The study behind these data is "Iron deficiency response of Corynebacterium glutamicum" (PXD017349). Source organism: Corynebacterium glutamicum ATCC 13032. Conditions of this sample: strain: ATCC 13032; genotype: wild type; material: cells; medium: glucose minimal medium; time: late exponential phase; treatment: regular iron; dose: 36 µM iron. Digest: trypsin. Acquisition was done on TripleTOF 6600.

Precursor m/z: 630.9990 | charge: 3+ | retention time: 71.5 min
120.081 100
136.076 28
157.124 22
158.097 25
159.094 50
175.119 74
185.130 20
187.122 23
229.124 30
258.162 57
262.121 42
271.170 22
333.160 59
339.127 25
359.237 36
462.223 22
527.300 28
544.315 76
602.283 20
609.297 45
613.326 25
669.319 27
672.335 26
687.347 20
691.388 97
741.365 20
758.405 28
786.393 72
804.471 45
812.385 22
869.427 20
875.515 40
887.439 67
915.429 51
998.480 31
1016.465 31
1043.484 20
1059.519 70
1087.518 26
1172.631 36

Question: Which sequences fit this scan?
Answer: WVRTENETALFNALAR (confidence 0.99)

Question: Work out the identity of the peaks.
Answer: y1+ +R at 175.119 | y3+ +LA at 359.237 | y5+ +NA at 544.315 | y6+ +F at 691.388 | y7+ +L at 804.471 | y8+ +A at 875.515 | b5+ at 672.335 | b6+ +N at 786.393 | b7+ +E at 915.429 | b8+ +T at 1016.465 | b9+ +A at 1087.518 | y5-NH3+ at 527.300 | b8-H2O+ at 998.480 | a2+ at 258.162 | a7+ at 887.439 | a9+ at 1059.519 | internal AL at 185.130 | immonium F at 120.081 | immonium W at 159.094

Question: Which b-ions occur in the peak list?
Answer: b5, b6, b7, b8 and b9.

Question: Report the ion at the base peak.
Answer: It is immonium F at m/z 120.081: the immonium ion of phenylalanine.

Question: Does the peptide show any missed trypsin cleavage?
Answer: 1; cleavage was missed after R3.

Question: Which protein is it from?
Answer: DUF5926 domain-containing protein (Cgl2906, Q8NLN4), residues 211 to 226.